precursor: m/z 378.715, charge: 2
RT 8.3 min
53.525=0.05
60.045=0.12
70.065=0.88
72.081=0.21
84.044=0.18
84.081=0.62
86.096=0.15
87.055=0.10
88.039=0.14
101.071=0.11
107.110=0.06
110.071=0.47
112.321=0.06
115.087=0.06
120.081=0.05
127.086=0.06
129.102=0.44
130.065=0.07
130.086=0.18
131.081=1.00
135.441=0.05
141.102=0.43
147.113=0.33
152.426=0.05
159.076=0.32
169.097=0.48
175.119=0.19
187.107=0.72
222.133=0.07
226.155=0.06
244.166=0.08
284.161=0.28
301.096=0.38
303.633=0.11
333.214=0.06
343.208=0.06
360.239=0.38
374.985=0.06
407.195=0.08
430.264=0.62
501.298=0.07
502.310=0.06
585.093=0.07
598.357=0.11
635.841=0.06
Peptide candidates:
1) SAPAPK[Carboxymethyl]K (prob. 0.75)
Observed mass: 755.415 Da
Assigned peaks: y1 +K (147.113) | y2 +K[Carboxymethyl] (333.214) | y3 +P (430.264) | y4 +A (501.298) | y5 +P (598.357) | b2 +SA (159.076) | y1-H2O (129.102) | y1-NH3 (130.086) | a1 (60.045) | a2 (131.081) | Imm-P (70.065) | Imm-K-NH3 (84.081)

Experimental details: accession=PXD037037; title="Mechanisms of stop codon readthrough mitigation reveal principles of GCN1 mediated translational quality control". The study covers Caenorhabditis elegans and Homo sapiens. The enzyme used for digestion was trypsin. Fragmentation was carried out by HCD, with Q Exactive HF as the instrument.